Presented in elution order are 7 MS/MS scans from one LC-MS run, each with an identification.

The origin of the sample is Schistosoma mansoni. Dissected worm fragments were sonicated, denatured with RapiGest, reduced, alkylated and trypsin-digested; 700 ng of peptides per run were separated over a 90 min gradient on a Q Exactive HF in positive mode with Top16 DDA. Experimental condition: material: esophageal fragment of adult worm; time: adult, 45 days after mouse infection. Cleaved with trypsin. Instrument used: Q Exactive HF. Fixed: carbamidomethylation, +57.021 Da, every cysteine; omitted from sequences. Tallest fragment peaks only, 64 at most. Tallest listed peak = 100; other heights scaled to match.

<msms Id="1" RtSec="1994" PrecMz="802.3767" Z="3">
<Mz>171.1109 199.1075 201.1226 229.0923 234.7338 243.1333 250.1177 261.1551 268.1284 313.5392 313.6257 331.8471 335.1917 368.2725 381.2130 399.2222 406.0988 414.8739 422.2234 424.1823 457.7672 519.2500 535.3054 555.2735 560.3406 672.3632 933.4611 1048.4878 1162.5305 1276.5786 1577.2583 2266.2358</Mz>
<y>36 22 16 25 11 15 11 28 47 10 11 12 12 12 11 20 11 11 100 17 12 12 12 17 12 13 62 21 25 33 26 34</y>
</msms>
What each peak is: y3 (335.1917) | y4 (422.2234) | y5 (535.3054) | y6 (672.3632) | y9 (933.4611) | y10 (1048.4878) | y11 (1162.5305) | y12 (1276.5786) | b6-H2O (555.2735) | PT-CO internal (171.1109) | PT internal (199.1075) | SI internal (201.1226) | NN internal (229.0923) | PTSI internal (399.2222)
Sequence: SSPTSILNNSQNNDSSSHISSTK
Posterior probability: 90%
PTMs: none | Formula: C95H157N31O42 | Theoretical neutral mass: 2404.1102 Da | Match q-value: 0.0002 | Protein match: Synapse-associated protein, putative (G4M0F8)

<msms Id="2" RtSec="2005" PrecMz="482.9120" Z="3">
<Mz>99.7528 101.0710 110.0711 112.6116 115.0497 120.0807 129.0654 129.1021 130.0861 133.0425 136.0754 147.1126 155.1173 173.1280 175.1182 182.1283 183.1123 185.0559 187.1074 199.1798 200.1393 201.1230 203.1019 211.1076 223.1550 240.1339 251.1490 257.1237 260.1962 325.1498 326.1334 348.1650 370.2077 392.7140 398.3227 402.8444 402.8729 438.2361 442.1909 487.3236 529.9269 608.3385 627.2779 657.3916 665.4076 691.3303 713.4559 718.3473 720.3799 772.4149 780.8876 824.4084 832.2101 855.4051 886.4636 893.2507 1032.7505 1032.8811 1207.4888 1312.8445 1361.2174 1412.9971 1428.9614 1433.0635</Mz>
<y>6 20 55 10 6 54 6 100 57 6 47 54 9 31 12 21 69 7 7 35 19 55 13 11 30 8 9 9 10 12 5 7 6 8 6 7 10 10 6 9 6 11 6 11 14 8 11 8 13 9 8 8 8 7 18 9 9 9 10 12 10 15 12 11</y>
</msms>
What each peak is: y1 (147.1126) | y2 (260.1962) | b2 (129.0654) | b3 (257.1237) | b4 (370.2077) | y1-H2O (129.1021) | y1-NH3 (130.0861) | a2 (101.0710)
Sequence: AGQLTDNIMENIK
Posterior probability: 90%
PTMs: none | Formula: C60H103N17O22S | Theoretical neutral mass: 1445.7184 Da | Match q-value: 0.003 | Protein match: Sly1-related (A0A3Q0KII1)

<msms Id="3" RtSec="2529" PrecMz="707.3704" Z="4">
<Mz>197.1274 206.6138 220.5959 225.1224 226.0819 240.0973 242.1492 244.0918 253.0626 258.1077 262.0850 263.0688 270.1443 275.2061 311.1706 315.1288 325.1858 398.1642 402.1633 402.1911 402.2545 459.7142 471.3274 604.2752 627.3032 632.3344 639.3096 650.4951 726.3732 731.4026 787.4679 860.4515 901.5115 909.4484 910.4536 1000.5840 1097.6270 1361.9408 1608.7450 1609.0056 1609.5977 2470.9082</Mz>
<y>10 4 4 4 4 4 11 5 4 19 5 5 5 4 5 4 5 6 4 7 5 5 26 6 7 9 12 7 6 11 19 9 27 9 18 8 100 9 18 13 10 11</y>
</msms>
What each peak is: y2 (275.2061) | y4 (471.3274) | y7 (787.4679) | y8 (901.5115) | y9 (1000.5840) | y10 (1097.6270) | b2 (242.1492) | b2-NH3 (225.1224) | b6-H2O (639.3096) | PV internal (197.1274) | EN-H2O internal (226.0819) | QE-H2O internal (240.0973) | EN internal (244.0918) | QE internal (258.1077) | NM(ox) internal (262.0850) | ATP internal (270.1443) | PVN internal (311.1706) | ENA internal (315.1288) | PVQ internal (325.1858) | PVNSTQ internal (627.3032)
Sequence: IQENATPVQNM(ox)LSSTVPVNSTQPVKK
Posterior probability: 90%
PTMs: oxidation on M11 | Formula: C120H204N34O42S | Theoretical neutral mass: 2825.4593 Da | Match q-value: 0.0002 | Protein match: Putative rab15, 13, 10, 1, 35, 5, and (A0A3Q0KV72)

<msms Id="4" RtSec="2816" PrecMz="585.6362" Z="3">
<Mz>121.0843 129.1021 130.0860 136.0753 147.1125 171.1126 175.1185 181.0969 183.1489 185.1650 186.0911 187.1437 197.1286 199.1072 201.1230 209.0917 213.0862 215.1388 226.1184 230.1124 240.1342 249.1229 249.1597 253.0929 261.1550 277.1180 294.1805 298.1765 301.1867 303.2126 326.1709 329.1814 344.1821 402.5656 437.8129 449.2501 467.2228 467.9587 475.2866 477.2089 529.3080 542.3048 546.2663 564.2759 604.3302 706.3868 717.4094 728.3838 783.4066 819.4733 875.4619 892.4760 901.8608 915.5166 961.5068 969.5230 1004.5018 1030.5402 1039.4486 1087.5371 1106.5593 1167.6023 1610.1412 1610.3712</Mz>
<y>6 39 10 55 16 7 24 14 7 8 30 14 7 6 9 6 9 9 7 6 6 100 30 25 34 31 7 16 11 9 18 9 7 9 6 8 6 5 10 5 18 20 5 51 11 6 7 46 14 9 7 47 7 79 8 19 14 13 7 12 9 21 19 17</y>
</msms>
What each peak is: y1 (147.1125) | y2 (261.1550) | y4 (475.2866) | y5 (604.3302) | y6 (717.4094) | y8 (915.5166) | y9 (1030.5402) | y10 (1167.6023) | b2 (277.1180) | y1-H2O (129.1021) | y1-NH3 (130.0860) | y8-H2O²⁺ (449.2501) | a2 (249.1229) | TIE-H2O internal (326.1709) | TIN internal (329.1814) | TIE internal (344.1821) | TLHD internal (467.2228) | PTLHD internal (564.2759)
Sequence: FEPTLHDPTIETINK
Posterior probability: 99%
PTMs: none | Formula: C79H123N19O26 | Theoretical neutral mass: 1753.8887 Da | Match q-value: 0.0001

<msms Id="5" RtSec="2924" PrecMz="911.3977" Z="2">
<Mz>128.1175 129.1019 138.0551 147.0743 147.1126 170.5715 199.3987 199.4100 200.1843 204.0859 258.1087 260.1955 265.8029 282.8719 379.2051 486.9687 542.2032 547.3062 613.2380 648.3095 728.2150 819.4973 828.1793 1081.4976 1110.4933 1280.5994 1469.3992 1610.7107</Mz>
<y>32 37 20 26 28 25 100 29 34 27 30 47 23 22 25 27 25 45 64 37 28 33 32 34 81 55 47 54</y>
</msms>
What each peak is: y1 (147.1126) | y2 (260.1955) | y5 (547.3062) | y10 (1110.4933) | y12 (1280.5994) | b2 (258.1087) | b4 (542.2032) | b5 (613.2380) | y1-H2O (129.1019) | b6-CH4SO (648.3095) | HAVA internal (379.2051)
Sequence: (ac)-SQM(ox)HAVADDFDASELK
Posterior probability: 90%
PTMs: acetylation on the N-terminus and oxidation on M3 | Formula: C76H116N20O30S | Theoretical neutral mass: 1820.7887 Da | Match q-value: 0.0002 | Protein match: Putative dna-directed RNA polymerase II (G4VLA9)

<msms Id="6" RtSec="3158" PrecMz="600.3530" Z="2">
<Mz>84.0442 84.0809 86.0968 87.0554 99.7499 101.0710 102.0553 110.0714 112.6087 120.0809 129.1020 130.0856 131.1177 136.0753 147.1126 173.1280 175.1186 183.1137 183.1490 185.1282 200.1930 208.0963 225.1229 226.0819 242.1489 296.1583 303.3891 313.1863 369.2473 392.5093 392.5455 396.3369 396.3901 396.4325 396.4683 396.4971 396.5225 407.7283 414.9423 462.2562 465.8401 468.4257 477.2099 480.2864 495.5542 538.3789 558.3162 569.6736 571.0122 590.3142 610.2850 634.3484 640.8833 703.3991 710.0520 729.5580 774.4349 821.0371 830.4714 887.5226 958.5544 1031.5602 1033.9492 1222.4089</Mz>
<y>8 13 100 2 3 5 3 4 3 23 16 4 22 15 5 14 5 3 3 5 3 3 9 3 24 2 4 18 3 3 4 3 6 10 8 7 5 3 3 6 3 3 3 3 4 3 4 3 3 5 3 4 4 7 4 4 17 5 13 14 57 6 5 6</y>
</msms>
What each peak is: y1 (147.1126) | y4 (462.2562) | y5 (590.3142) | y6 (703.3991) | y7 (774.4349) | y8 (887.5226) | y9 (958.5544) | b2 (242.1489) | b3 (313.1863) | y1-H2O (129.1020) | y1-NH3 (130.0856) | b2-NH3 (225.1229) | b3-NH3 (296.1583) | b5-NH3 (480.2864) | AL internal (185.1282) | ALAL internal (369.2473) | Imm-Q-NH3 (84.0442) | Imm-K-NH3 (84.0809) | Imm-L/I (86.0968) | Imm-Q (101.0710)
Sequence: LQALALQLSDK
Posterior probability: 99%
PTMs: none | Formula: C53H94N14O17 | Theoretical neutral mass: 1198.6921 Da | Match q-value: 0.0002

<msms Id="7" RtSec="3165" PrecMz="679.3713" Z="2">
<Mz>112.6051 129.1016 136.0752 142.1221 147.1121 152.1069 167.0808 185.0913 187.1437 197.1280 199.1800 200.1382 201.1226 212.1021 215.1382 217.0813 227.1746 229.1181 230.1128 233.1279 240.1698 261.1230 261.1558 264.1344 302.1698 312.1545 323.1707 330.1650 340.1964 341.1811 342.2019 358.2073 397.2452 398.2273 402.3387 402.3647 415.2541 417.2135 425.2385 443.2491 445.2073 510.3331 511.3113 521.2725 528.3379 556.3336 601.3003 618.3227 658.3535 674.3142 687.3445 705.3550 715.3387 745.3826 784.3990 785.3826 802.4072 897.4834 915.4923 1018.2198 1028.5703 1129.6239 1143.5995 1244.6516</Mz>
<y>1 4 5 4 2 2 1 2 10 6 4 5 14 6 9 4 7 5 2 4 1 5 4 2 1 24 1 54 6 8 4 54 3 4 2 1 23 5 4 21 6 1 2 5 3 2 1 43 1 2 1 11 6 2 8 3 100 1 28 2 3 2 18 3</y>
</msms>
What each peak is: y1 (147.1121) | y2 (261.1558) | y3 (358.2073) | y4 (521.2725) | y5 (618.3227) | y6 (705.3550) | y7 (802.4072) | y8 (915.4923) | y9 (1028.5703) | y10 (1143.5995) | y11 (1244.6516) | b2 (215.1382) | b3 (330.1650) | b4 (443.2491) | b5 (556.3336) | y1-H2O (129.1016) | y3-H2O (340.1964) | y3-NH3 (341.1811) | y5-NH3 (601.3003) | y6-H2O (687.3445) | y7-H2O (784.3990) | y7-NH3 (785.3826) | y8-H2O (897.4834) | b2-H2O (197.1280) | b3-H2O (312.1545) | b4-H2O (425.2385) | a2 (187.1437) | a3 (302.1698) | a4 (415.2541) | a5 (528.3379) | PS-H2O internal (167.0808) | PS internal (185.0913) | IL-CO internal (199.1800) | DI-CO internal (201.1226) | PN internal (212.1021) | TD internal (217.0813) | IL internal (227.1746) | DI internal (229.1181) | PY-CO internal (233.1279) | PY internal (261.1230) | DIL internal (342.2019) | PSPY internal (445.2073) | Imm-Y (136.0752)
Sequence: LTDILPSPYPNK
Posterior probability: 99%
PTMs: none | Formula: C63H100N14O19 | Theoretical neutral mass: 1356.7289 Da | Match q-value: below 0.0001 | Protein match: Cytochrome C1, putative (G4LZ24)